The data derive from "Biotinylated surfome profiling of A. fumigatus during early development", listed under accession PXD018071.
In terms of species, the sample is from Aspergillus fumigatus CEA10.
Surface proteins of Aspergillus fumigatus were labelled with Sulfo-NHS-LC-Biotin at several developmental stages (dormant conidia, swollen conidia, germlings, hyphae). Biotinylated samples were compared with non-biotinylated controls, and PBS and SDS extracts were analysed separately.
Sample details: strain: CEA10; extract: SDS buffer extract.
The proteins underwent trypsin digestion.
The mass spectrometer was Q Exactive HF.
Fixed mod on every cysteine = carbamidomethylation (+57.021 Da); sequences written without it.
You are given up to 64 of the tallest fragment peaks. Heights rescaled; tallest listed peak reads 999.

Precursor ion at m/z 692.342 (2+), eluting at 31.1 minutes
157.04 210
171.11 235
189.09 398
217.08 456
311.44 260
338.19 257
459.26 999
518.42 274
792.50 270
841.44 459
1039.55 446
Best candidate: SEQPTPDVAPQSK [90%]
Monoisotopic mass: 1382.6678 Da
Matched intensity: 70%
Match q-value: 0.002
From protein: RSC complex subunit (Sth1) (KXV57_003606, A0A9P8SVH4)
Protein positions: 194-206
Observed mass: 1382.669 Da
Residues the ladder does not order: S1-E2, P4-T5, P6-A9, P10-K13
Identified fragments: 171.11 [VA internal] | 189.09 [a2+] | 217.08 [b2+] | 459.26 [y4+] | 841.44 [y8+] | 1039.55 [y10+]